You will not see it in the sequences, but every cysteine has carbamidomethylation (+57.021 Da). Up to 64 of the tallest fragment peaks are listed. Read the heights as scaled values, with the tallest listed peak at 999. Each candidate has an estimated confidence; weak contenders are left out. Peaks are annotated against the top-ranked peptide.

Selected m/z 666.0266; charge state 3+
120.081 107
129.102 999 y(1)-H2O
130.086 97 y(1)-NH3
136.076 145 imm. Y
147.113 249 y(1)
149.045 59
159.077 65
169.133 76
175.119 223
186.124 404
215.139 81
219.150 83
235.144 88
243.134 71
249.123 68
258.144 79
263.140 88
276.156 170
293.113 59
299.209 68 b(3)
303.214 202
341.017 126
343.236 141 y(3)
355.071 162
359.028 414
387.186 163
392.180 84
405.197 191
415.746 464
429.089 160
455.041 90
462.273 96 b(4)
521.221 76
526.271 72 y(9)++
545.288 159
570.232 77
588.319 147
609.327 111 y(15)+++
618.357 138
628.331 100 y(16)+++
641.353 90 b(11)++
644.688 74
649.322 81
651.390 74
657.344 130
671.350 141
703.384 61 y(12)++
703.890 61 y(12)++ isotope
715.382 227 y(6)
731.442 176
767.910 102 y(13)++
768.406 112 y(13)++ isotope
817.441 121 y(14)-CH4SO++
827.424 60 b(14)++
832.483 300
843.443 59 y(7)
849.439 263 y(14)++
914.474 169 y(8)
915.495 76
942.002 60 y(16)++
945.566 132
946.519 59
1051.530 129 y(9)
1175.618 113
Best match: LGKYELQIHAQPM(+15.99)QPVK, very strong
Molecular formula: C90H146N24O25S
Mass error: -1.6 ppm
Intensity explained: 39%
Bond coverage: 11 of 16
Observed mass: 1995.058 Da
Residues the ladder does not order: L6-I8, P12-Q14, P15-V16

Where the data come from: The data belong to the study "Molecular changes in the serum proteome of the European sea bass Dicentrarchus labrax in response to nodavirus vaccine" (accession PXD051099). Source organism: Dicentrarchus labrax. Sample conditions: material: blood serum. For digestion, trypsin was used. For these measurements the instrument was Orbitrap Exploris 480.